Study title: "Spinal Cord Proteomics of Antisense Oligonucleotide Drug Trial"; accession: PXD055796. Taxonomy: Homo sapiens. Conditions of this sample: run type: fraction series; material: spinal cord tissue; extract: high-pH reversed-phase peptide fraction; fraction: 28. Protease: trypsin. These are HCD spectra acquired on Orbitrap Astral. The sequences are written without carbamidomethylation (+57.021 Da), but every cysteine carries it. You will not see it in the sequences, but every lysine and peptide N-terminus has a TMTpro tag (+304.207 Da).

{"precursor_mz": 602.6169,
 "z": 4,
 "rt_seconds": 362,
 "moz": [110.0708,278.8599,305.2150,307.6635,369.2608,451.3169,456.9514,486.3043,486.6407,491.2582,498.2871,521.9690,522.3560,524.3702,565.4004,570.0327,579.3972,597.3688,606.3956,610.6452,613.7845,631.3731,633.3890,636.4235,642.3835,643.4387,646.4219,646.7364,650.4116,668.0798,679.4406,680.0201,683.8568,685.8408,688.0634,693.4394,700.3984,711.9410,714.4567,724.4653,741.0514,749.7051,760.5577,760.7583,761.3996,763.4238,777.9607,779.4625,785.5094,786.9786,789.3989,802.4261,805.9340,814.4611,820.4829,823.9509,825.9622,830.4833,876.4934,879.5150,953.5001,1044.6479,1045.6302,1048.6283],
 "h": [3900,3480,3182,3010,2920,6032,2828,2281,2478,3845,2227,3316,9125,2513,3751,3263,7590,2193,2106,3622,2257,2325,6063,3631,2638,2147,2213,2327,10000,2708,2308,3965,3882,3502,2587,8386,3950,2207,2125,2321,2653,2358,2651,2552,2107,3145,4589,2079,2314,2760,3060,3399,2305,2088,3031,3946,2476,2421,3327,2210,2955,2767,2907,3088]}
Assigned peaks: y1 +K (451.3169) | y2 +A (522.3560) | y3 +Q (650.4116) | b1(2+) +K (369.2608) | b5(2+) (579.3972) | b6(2+) +N (636.4235) | b7(2+) +N (693.4394) | b11(2+) (879.5150) | y3-NH3 (633.3890) | b9-NH3(2+) (777.9607) | tag ion (305.2150)
Sequence: KPPLLNNADSVQAK (0.99)
Molecular formula: C89[13C]21H186N22[15N]6O30
Error: -1.3 ppm
Explained intensity: 30%
Bonds covered: 7 of 13
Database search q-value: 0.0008
Protein match: Poly [ADP-ribose] polymerase 1 (PARP1, P09874)